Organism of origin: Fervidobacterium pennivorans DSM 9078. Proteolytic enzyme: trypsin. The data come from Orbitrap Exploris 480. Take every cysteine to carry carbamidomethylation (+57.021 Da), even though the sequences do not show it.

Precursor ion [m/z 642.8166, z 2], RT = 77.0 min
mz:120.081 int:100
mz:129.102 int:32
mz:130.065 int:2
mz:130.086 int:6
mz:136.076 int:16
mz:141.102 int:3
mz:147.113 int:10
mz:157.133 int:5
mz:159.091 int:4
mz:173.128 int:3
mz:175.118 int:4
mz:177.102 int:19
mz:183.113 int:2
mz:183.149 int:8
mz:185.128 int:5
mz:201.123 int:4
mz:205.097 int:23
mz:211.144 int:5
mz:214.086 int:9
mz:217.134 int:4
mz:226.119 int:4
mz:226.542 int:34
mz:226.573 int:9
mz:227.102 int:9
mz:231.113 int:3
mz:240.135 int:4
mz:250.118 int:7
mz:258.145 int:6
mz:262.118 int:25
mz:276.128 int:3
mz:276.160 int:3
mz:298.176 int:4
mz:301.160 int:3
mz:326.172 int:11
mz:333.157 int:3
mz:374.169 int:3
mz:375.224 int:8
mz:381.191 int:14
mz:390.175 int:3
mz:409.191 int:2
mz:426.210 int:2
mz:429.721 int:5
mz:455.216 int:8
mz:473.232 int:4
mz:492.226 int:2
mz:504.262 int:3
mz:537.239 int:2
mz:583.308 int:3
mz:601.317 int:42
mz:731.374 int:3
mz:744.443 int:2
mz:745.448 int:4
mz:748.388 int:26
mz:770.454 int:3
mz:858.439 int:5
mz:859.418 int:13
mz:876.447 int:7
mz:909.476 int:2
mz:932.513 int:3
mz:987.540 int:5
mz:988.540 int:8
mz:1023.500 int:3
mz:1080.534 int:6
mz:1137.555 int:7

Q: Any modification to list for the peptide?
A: The answer is no.

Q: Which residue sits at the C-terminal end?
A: That is lysine (K).

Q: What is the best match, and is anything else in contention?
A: FGGFQFPEVEK - 99%

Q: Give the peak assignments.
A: 120.081 = immonium F, 601.317 = y5, 129.102 = y1-H2O, 748.388 = y6, 262.118 = b3, 205.097 = b2, 177.102 = a2, 381.191 = a4, 859.418 = y7-NH3, 326.172 = internal PEV, 147.113 = y1, 227.102 = internal PE, 375.224 = y3, 455.216 = internal PEVE, 1137.555 = y10, 876.447 = y7, 1080.534 = y9, 258.145 = y2-H2O, 130.086 = y1-NH3, 858.439 = y7-H2O, 429.721 = y7-H2O(2+), 390.175 = internal GGFQ, 301.160 = y5(2+), 504.262 = y4, 333.157 = internal GFQ, 374.169 = internal FPE, 1023.500 = y8, 583.308 = y5-H2O, 409.191 = b4, 537.239 = b5